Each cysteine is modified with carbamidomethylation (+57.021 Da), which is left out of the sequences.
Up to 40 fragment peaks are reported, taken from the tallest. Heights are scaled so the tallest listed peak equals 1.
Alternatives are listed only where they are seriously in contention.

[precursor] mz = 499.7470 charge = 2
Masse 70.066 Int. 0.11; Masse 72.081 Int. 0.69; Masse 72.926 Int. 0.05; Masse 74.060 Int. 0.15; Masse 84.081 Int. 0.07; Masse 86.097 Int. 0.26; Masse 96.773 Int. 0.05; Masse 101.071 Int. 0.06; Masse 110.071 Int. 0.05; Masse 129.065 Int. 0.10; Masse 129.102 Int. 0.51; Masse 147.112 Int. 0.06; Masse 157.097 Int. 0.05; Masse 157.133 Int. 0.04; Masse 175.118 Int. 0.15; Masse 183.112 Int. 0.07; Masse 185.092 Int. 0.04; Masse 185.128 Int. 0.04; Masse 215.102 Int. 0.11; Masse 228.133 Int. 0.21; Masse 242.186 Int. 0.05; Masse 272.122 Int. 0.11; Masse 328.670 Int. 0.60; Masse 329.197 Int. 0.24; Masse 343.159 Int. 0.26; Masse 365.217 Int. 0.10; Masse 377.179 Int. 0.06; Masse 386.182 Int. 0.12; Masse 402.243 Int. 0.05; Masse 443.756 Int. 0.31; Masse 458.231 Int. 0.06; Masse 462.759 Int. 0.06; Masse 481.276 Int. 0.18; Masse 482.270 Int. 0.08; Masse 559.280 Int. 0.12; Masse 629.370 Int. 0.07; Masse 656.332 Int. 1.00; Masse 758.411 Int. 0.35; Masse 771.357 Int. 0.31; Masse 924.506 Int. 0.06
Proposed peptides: {"AGVDPTEPGR": 0.99}
Chemical formula: C41H67N13O16 | Mass error: -3.4 ppm | Matched intensity: 68% | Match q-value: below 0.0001 | Observed mass: 997.479 Da
Peaks accounted for:
- immonium P, 70.066
- immonium V, 72.081
- immonium T, 74.060
- a2, 101.071
- b2, 129.065
- internal-GV-CO, 129.102
- internal-GV, 157.097
- y1, 175.118
- internal-VD, 215.102
- b3, 228.133
- internal-GVD, 272.122
- y6++, 328.670
- b4, 343.159
- y7-H2O++, 377.179
- y7++, 386.182
- y4, 458.231
- y5, 559.280
- y6, 656.332
- y7, 771.357

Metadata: Recorded for this sample: organism: Synechococcus; treatment: cyanophage infection. Protease used: trypsin. Mass spectrometer Q Exactive, fragmentation HCD.